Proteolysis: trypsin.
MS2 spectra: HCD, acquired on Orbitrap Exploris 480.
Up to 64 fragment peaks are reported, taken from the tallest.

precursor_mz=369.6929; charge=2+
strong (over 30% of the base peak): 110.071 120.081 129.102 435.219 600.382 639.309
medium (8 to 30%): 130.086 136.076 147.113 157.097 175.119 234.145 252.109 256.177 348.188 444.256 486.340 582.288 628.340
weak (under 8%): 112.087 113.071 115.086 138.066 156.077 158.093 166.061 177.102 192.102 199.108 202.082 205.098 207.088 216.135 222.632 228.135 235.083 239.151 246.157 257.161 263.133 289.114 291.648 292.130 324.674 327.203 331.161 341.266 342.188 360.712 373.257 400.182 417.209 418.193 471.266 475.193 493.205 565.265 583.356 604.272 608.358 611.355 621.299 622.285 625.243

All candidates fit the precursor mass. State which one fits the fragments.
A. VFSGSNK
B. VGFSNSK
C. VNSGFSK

Select B (VGFSNSK). b and y ions with a match: 3 for A, 8 for B and 4 for C.

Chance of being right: 99%
Annotated peaks:
639.309 → y6
129.102 → a2
435.219 → y4
120.081 → F immonium
582.288 → y5
157.097 → b2
234.145 → y2
348.188 → y3
147.113 → y1
130.086 → y1-NH3
418.193 → y4-NH3
177.102 → int GF-CO
621.299 → y6-H2O
331.161 → y3-NH3
622.285 → y6-NH3
205.098 → int GF
202.082 → int SN
216.135 → y2-H2O
289.114 → int SNS
291.648 → y5++
417.209 → y4-H2O
292.130 → int GFS
565.265 → y5-NH3